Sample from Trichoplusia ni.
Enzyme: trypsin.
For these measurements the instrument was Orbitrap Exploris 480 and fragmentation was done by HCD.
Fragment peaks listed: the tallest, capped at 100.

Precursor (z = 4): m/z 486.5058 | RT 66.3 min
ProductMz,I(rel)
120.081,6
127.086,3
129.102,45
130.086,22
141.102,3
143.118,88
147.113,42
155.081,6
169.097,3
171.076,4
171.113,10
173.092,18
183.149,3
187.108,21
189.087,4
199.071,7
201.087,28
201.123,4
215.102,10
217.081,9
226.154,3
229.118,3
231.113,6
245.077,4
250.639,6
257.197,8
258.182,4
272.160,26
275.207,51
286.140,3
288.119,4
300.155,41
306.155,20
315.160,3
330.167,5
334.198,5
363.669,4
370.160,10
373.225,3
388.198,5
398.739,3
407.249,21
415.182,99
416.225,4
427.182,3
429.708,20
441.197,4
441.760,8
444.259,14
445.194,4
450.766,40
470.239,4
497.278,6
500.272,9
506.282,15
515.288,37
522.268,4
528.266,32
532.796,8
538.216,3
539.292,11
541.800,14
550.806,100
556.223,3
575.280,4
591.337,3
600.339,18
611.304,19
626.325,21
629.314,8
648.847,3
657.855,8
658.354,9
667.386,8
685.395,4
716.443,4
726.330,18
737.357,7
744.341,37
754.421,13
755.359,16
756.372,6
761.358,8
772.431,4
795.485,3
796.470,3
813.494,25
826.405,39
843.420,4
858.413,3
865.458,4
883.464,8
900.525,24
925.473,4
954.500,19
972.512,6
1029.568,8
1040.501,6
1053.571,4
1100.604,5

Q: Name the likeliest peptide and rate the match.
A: [Carbamidomethyl]-IEDLTDVAESPLRGDKK
Estimated probability: 85%
Alternatives: -

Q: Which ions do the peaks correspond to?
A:
  129.102 y1-H2O
  130.086 y1-NH3
  143.118 a1
  147.113 y1
  171.113 b1
  173.092 internal AE-CO
  187.108 y3-NH3²⁺
  189.087 internal TD-CO
  199.071 internal TD-H2O
  201.087 internal AE
  201.123 internal DL-CO
  215.102 internal DV
  217.081 internal TD
  229.118 internal DL
  245.077 internal ED
  257.197 y2-H2O
  258.182 y2-NH3
  272.160 a2
  275.207 y2
  286.140 internal DVA
  288.119 internal AES
  300.155 b2
  330.167 internal DLT
  398.739 y7-NH3²⁺
  407.249 y7²⁺
  415.182 b3
  441.760 y8-H2O²⁺
  445.194 internal DLTD
  450.766 y8²⁺
  500.272 a4
  506.282 y9-H2O²⁺
  515.288 y9²⁺
  528.266 b4
  539.292 internal PLRGD
  541.800 y10-H2O²⁺
  550.806 y10²⁺
  591.337 y11-H2O²⁺
  600.339 y11²⁺
  611.304 b5-H2O
  629.314 b5
  648.847 y12-H2O²⁺
  657.855 y12²⁺
  658.354 y12²⁺ 13C
  667.386 internal PLRGDK
  716.443 y6
  726.330 b6-H2O
  744.341 b6
  795.485 y7-H2O
  796.470 y7-NH3
  813.494 y7
  900.525 y8
  1029.568 y9
  1100.604 y10

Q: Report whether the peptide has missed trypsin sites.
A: 2 (after R13 and K16).

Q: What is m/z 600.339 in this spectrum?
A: For m/z 600.339, the assignment is y11²⁺: the last 11 residues (VAESPLRGDKK), charge 2+.